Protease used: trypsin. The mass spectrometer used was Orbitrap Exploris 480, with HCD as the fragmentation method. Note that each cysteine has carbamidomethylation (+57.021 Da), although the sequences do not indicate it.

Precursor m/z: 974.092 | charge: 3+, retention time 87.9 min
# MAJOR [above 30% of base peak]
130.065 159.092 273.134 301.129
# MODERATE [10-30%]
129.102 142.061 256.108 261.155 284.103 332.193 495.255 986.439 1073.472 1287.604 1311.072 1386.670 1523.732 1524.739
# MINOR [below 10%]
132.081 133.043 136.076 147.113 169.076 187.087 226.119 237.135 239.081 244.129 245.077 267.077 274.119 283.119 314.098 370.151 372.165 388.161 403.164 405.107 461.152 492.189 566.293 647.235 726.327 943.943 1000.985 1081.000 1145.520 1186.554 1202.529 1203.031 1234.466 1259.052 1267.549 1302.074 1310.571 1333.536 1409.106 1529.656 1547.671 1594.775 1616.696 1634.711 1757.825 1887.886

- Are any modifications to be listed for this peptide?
  Negative.

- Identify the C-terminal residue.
  K, lysine.

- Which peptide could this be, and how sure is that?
  NWSEDECIEYAHVTLSPYCAYANK, 99%

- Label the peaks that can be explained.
  a2 (273.134), imm(W) (159.092), b2 (301.129), y22++ isotope (1311.072), y11 (1287.604), y8 (986.439), b2-NH3 (284.103), y9 (1073.472), int WS-H2O (256.108), y2 (261.155), y3 (332.193), y12 (1386.670), y13 isotope (1524.739), y4 (495.255), y1-H2O (129.102), y13 (1523.732), imm(Y) (136.076), y22++ (1310.571), y20++ isotope (1203.031), b3 (388.161), y5 (566.293), y6 (726.327), y10 (1186.554), b2-H2O (283.119), y14 (1594.775), y1 (147.113), int WS (274.119), y15 (1757.825), int YAH (372.165), int PYCA (492.189), b3-H2O (370.151), imm(C(cam)) (133.043), y2-NH3 (244.129), int ED (245.077), int SEDE (461.152), int DEC (405.107), y16++ (943.943), y20++ (1202.529), int WSE (403.164), int HV (237.135)